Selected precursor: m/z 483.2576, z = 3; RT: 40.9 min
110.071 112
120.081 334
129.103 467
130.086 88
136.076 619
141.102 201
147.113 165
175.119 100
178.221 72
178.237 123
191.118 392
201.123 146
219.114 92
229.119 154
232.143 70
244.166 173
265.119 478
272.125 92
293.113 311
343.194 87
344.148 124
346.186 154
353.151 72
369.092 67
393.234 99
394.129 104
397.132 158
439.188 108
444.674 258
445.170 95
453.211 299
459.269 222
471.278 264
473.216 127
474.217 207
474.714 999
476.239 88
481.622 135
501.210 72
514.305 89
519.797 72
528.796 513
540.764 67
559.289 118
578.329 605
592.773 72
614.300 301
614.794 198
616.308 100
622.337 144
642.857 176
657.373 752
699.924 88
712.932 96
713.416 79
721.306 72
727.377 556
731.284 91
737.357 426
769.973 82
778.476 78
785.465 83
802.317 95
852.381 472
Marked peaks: 175.119 y(1) | 657.373 y(6) | 785.465 y(7) | 393.234 y(7)^2+ | 471.278 y(9)^2+ | 528.796 y(10)^2+ | 578.329 y(11)^2+ | 642.857 y(12)^2+ | 293.113 b(2) | 519.797 y(10)-18^2+ | 265.119 a(2) | 272.125 int(VN(+0.98)G) | 344.148 int(EVN(+0.98)) | 136.076 Imm-Y
Assignment: YEVN(+0.98)GVKPSIGQR (confident)
Formula: C63H102N18O21; Monoisotopic mass: 1446.7467 Da; Precursor error: +3.0 ppm; Intensity explained: 32%; Bond coverage: 7 of 12

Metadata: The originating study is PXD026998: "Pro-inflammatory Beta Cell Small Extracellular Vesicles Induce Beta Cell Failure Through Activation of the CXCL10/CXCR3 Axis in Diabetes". The origin of the sample is Mus musculus. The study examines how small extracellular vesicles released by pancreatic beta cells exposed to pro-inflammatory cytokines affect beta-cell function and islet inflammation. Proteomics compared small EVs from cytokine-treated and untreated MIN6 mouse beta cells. Sample conditions: strain: MIN6; material: small extracellular vesicles from beta cells. Protein digestion was performed with trypsin. Setup: Orbitrap Fusion Lumos, HCD.